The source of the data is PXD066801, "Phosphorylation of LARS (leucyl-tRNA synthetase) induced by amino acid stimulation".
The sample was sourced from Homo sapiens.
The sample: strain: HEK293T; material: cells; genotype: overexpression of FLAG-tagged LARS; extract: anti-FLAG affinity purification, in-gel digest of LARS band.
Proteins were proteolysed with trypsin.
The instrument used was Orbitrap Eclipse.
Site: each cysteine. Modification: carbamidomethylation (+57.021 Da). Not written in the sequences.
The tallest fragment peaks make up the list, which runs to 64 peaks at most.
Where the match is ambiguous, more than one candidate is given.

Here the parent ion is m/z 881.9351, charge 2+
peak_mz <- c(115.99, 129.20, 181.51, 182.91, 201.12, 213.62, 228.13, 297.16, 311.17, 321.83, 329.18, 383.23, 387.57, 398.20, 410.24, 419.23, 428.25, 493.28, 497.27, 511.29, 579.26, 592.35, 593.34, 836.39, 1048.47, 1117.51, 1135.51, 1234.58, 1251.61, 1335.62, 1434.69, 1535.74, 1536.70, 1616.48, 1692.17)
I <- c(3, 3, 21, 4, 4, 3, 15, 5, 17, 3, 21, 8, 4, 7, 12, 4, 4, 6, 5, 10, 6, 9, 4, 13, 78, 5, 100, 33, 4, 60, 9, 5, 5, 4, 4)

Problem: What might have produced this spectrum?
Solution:
1. LNTVTVSPDGSLCASGGK (99%)

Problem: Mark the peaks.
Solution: 419.23 [y5]; 579.26 [y6 +C]; 836.39 [y9 +GSL]; 1048.47 [y11 +PD]; 1135.51 [y12 +S]; 1234.58 [y13 +V]; 1335.62 [y14 +T]; 1434.69 [y15 +V]; 1535.74 [y16 +T]; 228.13 [b2 +LN]; 329.18 [b3 +T]; 428.25 [b4 +V]; 1117.51 [y12-H2O]; 311.17 [b3-H2O]; 410.24 [b4-H2O]; 511.29 [b5-H2O]; 201.12 [internal TV]

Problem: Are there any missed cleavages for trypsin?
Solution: No missed cleavages.